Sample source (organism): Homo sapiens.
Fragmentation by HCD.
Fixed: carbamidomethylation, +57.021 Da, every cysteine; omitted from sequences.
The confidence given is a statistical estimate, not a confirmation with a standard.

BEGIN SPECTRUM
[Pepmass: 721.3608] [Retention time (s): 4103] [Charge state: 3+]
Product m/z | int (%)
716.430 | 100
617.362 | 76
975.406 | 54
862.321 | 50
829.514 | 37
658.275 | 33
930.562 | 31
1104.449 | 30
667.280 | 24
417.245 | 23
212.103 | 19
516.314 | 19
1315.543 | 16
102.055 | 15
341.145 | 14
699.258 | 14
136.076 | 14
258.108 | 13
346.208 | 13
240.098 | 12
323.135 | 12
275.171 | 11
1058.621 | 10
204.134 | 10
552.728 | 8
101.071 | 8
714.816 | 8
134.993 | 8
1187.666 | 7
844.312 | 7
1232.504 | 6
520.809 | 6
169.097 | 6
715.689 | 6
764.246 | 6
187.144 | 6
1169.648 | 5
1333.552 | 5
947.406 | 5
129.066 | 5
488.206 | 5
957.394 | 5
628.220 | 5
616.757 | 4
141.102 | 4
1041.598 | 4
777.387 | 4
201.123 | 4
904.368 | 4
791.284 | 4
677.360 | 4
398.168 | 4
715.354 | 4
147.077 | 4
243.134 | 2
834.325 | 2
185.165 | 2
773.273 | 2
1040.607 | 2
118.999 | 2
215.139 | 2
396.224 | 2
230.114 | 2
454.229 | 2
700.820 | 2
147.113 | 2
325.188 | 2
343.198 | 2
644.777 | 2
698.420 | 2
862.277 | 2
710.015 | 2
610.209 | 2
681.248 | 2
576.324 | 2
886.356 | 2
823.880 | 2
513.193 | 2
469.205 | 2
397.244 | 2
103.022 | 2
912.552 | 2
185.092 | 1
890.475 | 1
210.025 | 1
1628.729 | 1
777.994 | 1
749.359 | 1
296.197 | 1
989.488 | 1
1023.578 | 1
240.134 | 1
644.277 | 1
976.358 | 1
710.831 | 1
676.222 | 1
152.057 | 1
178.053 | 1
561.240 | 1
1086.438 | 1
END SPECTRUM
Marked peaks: 716.430 -> y8, 617.362 -> y7, 975.406 -> b10, 862.321 -> b9, 829.514 -> y9, 930.562 -> y10, 1104.449 -> b11, 417.245 -> y5, 212.103 -> int. QT-H2O, 516.314 -> y6, 1315.543 -> b13-H2O, 102.055 -> imm. E, 699.258 -> b8, 136.076 -> imm. Y, 258.108 -> int. EQ, 346.208 -> y4, 240.098 -> int. EQ-H2O, 275.171 -> y3, 1058.621 -> y11, 204.134 -> y2, 101.071 -> imm. Q, 1187.666 -> y12, 844.312 -> b9-H2O, 1232.504 -> b12, 520.809 -> y11-H2O^2+, 169.097 -> b2, 715.689 -> parent-NH3^3+, 187.144 -> int. TL-CO, 1169.648 -> y12-H2O, 1333.552 -> b13, 947.406 -> a10, 129.066 -> int. AG, 957.394 -> b10-H2O, 141.102 -> a2, 1041.598 -> y11-NH3, 201.123 -> int. VT, 398.168 -> int. PAGGD, 715.354 -> parent-H2O^3+, 243.134 -> int. IE, 834.325 -> a9, 1040.607 -> y11-H2O, 215.139 -> int. TL, 230.114 -> int. QT, 147.113 -> y1, 325.188 -> int. QTL-H2O, 343.198 -> int. QTL, 698.420 -> y8-H2O, 681.248 -> b8-H2O, 513.193 -> int. PAGGDD, 469.205 -> b6, 912.552 -> y10-H2O, 240.134 -> b3, 1086.438 -> b11-H2O
Plausible peptides:
#1 APAGGDDDYIEQTLVTVAAAGK (strong, 95%)
Formula: C93H148N24O35
Calculated monoisotopic mass: 2161.0539 Da
Mass error: +3.1 ppm
Share of listed intensity explained: 78%
Bonds covered: 17 of 21
Protein: Transcriptional repressor protein YY1 (YY1, P25490)
Residues: 137-158
Organism: Homo sapiens
Precursor neutral mass: 2161.061 Da
Order not shown by the fragments: A1-P2, G4-D6